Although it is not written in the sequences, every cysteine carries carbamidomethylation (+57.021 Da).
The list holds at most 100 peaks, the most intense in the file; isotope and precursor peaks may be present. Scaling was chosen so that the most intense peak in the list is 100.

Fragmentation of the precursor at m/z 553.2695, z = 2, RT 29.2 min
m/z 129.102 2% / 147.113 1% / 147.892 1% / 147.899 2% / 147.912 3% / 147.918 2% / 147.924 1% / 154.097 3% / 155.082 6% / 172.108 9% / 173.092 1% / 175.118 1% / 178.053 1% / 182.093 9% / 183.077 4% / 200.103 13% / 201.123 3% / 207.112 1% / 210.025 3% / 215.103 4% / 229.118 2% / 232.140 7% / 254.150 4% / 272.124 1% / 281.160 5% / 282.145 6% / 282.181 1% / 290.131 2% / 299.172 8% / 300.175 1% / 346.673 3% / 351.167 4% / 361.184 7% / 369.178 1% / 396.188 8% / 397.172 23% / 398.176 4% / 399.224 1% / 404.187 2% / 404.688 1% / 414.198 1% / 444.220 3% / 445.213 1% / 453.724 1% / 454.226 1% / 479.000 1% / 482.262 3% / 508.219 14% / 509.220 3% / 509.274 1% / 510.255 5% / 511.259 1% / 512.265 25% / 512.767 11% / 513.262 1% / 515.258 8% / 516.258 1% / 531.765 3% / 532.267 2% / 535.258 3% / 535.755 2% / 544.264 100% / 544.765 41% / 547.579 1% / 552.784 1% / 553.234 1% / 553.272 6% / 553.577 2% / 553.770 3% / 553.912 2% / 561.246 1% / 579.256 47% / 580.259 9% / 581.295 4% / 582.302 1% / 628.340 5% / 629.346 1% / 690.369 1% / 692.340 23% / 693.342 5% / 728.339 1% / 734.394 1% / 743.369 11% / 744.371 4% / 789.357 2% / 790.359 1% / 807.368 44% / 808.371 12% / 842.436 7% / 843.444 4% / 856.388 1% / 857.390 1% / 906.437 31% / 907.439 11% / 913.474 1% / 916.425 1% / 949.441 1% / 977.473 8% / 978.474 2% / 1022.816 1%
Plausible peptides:
1. QAVDLAM[Oxidation]EGR | 0.99
Precursor mass error: +1.0 ppm
Bond coverage: 9 of 9
Protein match: TPR domain protein (cbdbA1729, A0A916NWA1)
Measured neutral mass: 1104.524 Da
Residues the ladder does not order: none
Interpreted peaks: 172.108 a2 | 175.118 y1 | 182.093 b2-18 | 183.077 b2-17 | 200.103 b2 | 201.123 internal DL-28 | 215.103 internal VD | 229.118 internal DL | 232.140 y2 | 281.160 b3-18 | 282.145 b3-17 | 290.131 y5^2+ | 299.172 b3 | 300.175 b3 iso1 | 346.673 y6^2+ | 361.184 y3 | 396.188 b4-18 | 397.172 b4-17 | 398.176 b4-17 iso1 | 399.224 internal AVDL | 404.187 y7^2+ | 404.688 y7^2+ iso1 | 414.198 b4 | 444.220 y4-64 | 453.724 y8^2+ | 454.226 y8^2+ iso1 | 508.219 y4 | 509.220 y4 iso1 | 509.274 b5-18 | 510.255 b5-17 | 511.259 b5-17 iso1 | 515.258 y5-64 | 516.258 y5-64 iso1 | 544.264 prec-18^2+ | 544.765 prec-18^2+ iso1 | 553.272 prec^2+ | 553.770 prec^2+ iso1 | 561.246 y5-18 | 579.256 y5 | 580.259 y5 iso1 | 581.295 b6-17 | 582.302 b6-17 iso1 | 628.340 y6-64 | 629.346 y6-64 iso1 | 692.340 y6 | 693.342 y6 iso1 | 743.369 y7-64 | 744.371 y7-64 iso1 | 789.357 y7-18 | 790.359 y7-18 iso1 | 807.368 y7 | 808.371 y7 iso1 | 842.436 y8-64 | 843.444 y8-64 iso1 | 856.388 b8-18 | 906.437 y8 | 907.439 y8 iso1 | 913.474 y9-64 | 977.473 y9 | 978.474 y9 iso1

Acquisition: Organism of origin: Dehalococcoides mccartyi CBDB1. Sample details: strain: CBDB1; material: cells; medium: carbonate-buffered synthetic medium with acetate, hydrogen and 1,2,3-trichlorobenzene. Peptides were produced with trypsin as the protease.